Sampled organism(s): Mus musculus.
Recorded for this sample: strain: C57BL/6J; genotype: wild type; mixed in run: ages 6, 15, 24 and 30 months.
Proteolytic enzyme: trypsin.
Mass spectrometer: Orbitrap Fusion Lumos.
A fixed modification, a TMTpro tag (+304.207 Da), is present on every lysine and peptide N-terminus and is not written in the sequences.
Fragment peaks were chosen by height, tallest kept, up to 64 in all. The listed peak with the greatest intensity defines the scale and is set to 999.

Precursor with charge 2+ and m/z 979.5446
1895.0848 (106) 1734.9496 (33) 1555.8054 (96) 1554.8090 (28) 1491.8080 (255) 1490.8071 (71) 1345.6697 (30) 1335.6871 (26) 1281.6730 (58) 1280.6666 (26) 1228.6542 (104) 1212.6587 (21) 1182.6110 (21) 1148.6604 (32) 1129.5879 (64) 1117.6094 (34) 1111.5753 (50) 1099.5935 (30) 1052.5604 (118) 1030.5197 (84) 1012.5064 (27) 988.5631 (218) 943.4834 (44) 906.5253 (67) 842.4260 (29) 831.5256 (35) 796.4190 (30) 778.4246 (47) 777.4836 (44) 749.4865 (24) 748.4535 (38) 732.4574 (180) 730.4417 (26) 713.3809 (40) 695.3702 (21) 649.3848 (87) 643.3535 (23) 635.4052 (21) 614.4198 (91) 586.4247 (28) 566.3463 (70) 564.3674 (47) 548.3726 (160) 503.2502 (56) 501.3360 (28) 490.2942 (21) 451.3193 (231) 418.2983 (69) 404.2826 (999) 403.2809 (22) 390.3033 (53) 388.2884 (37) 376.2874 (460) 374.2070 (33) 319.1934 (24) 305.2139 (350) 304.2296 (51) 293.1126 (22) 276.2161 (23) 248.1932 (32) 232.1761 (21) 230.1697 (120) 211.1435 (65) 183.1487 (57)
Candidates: {"VPIYEPLEM(ox)DK": "confident"}
Mods: oxidation on M9
Mass error: +1.0 ppm
Matched intensity: 61%
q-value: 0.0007
From protein: 5'-nucleotidase (Nt5e, Q61503)
Species: Mus musculus
Marked peaks:
mz,ion
404.2826,b1
376.2874,a1
305.2139,cleaved tag
451.3193,y1
988.5631,y6-CH4SO
1052.5604,y6
614.4198,b3
649.3848,y3-CH4SO
1490.8071,y10-CH4SO
566.3463,y2
906.5253,b5
211.1435,internal-PI
183.1487,internal-PI-CO
503.2502,internal-PIYE
778.4246,y4-CH4SO
777.4836,b4
713.3809,y3
1117.6094,y7-CH4SO
374.2070,internal-PIY
842.4260,y4
1554.8090,y10
586.4247,a3
501.3360,b2
1280.6666,y8-CH4SO
749.4865,a4
293.1126,internal-YE
695.3702,y3-H2O